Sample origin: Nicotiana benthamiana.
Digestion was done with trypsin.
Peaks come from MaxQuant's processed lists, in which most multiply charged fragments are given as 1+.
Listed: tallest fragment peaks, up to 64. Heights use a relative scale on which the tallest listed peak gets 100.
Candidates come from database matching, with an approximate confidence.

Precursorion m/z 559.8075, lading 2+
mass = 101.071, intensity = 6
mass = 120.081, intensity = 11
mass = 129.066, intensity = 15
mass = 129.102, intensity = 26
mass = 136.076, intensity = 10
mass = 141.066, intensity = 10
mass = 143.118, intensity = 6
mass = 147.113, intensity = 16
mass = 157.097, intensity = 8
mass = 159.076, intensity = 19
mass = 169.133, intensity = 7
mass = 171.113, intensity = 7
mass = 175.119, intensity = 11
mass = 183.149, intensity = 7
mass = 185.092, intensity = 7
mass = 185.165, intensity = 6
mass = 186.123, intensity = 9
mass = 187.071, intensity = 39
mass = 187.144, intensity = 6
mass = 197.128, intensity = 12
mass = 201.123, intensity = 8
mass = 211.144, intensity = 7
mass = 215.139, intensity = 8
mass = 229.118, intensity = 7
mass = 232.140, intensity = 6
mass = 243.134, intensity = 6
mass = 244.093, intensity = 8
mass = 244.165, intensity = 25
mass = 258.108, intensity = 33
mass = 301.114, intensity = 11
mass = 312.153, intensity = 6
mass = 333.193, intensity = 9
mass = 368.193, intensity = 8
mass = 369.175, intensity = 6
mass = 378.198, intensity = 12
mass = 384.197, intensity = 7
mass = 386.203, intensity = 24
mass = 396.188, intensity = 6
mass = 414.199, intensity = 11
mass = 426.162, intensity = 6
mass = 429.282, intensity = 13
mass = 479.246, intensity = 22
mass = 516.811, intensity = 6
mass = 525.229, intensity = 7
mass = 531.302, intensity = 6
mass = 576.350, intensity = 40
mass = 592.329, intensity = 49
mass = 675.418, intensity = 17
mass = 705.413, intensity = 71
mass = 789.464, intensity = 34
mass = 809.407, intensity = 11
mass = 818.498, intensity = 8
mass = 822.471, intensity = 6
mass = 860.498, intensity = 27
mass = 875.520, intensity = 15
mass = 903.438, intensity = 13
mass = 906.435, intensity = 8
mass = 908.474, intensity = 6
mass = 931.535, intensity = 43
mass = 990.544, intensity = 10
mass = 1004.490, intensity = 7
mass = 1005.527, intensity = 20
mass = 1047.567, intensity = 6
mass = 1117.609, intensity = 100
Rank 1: AGDGLLLTSGSK
Reliability: 0.99
Share of listed intensity explained: 32%
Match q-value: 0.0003
Protein match: Uncharacterized protein isoform X1 (LOC107770417, A0A1S3XZE1)
Location: 901-912
Order taken from the database: S9-S11
Fragment annotation: 147.113 [y1], 378.198 [y4], 479.246 [y5], 592.329 [y6], 705.413 [y7], 818.498 [y8], 875.520 [y9], 990.544 [y10], 1047.567 [y11], 129.066 [b2], 244.093 [b3], 301.114 [b4], 414.199 [b5], 129.102 [y1-H2O], 396.188 [b5-H2O], 101.071 [a2], 386.203 [a5]